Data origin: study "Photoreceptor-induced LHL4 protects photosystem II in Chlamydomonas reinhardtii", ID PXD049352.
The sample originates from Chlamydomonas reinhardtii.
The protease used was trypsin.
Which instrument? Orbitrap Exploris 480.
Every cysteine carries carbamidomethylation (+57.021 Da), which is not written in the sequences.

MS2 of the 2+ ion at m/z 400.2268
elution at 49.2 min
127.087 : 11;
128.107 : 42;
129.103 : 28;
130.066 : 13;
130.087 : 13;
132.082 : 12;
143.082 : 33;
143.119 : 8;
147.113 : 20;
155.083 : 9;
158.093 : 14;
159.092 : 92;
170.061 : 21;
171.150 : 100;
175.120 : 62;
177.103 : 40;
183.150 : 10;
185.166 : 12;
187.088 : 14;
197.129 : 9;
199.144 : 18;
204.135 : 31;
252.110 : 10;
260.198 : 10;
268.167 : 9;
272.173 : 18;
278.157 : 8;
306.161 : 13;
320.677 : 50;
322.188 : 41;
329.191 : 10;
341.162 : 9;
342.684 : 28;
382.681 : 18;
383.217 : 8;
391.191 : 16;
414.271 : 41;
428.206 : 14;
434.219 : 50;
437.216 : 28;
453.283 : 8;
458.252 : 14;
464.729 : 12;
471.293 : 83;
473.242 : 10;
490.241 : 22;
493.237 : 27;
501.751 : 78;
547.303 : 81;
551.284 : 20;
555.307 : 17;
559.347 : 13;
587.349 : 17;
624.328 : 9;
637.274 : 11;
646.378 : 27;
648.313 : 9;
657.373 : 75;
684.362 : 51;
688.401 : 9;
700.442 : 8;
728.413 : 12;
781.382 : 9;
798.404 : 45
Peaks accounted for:
147.113 → y1
204.135 → y2
414.271 → y4
471.293 → y5
657.373 → y6
329.191 → y6(2+)
728.413 → y7
143.082 → b2
129.103 → y1-H2O
130.087 → y1-NH3
320.677 → y6-NH3(2+)
268.167 → GPL internal
341.162 → WGP internal
159.092 → Imm-W
Best candidate: AAWGPLGK 0.99
Modified residues: none
Chemical formula: C38H58N10O9
Monoisotopic mass: 798.4388 Da
Matched intensity: 31%
Bond coverage: 6 of 7
Source protein: Uncharacterized protein (CHLRE_03g154600v5, A0A2K3DVX2)
Position in protein: 141-148
Species: Chlamydomonas reinhardtii
Measured neutral mass: 798.439 Da
Likely co-fragmented peptide: VVGFNHIQMR (3+), giving y1 175.120, b2 199.144, y2 306.161, y3 434.219, y4 547.303, y5 684.362, y6 798.404